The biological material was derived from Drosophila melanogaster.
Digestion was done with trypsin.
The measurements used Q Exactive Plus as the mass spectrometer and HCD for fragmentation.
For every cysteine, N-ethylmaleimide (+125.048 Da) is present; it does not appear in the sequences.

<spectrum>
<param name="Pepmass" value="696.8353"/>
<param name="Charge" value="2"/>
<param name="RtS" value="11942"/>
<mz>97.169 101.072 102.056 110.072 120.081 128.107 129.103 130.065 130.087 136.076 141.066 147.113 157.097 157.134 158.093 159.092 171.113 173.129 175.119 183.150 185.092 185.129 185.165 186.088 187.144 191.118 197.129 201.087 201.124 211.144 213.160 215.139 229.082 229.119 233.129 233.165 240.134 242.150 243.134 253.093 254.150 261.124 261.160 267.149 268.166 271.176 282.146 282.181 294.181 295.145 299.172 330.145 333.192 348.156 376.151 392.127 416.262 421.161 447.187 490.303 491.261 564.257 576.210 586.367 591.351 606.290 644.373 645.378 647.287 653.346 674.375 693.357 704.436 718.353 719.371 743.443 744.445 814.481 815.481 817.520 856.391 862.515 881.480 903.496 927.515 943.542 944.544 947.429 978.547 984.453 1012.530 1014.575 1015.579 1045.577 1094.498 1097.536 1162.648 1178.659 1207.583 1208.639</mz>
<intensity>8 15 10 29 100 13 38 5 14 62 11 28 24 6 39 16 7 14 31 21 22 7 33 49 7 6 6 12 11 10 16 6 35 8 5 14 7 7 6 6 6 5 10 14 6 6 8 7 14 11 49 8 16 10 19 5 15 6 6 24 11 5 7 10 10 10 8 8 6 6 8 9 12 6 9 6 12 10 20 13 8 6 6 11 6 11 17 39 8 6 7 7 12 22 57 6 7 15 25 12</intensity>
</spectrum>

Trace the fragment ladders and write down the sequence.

The precursor sits at m/z 696.8353 with charge 2+, so the neutral mass is 1391.656 Da.

y series (read from the C-terminus; start 19.018, water plus a proton):
y1 147.113: +128.095 = K
y2 333.192: +186.079 = W
y4 491.261: +158.069 = a gap that may be A + S, or G + T (this step gives no order)
y5 606.290: +115.029 = D
y6 719.371: +113.081 = L/I
y7 947.429: +228.058 = C(+125.05)
y8 1094.498: +147.069 = F
y9 1207.583: +113.085 = L/I
Beyond the last y ion, up to the whole peptide (MH+): 185.08 = a gap that may be A + N, or G + Q (this step gives no order)

b ions: N-terminus first, starting mass one proton (1.007):
b2 186.088: +185.081 = a gap that may be A + N, or G + Q (this step gives no order)
b3 299.172: +113.084 = L/I

Putting the steps together: [gap 185.081]LFCLD[gap 158.069]WK. This is not a full sequence. L is written for L/I.

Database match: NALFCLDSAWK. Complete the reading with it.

185.081: NA, 185.080 by calculation
158.069: SA, 158.069 by calculation
Calculated mass 1391.654 Da; observed 1391.656 Da.

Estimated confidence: 0.99
Assignments:
imm F	120.08
y1-18	129.10
y1-17	130.09
y1	147.11
a2	158.09
imm W	159.09
b2	186.09
a3	271.18
b3-17	282.15
b3	299.17
y2	333.19
y4	491.26
y5	606.29
y6	719.37
y7	947.43
y8	1094.50
y9	1207.58
Further peaks fit a co-eluting peptide: SPYCILTPVFK (2+), giving b2 185.09, y2 294.18, b3 348.16, y4 490.30, b4 576.21, y5 591.35, y6 704.44, y7 817.52, y8 1045.58, y9 1208.64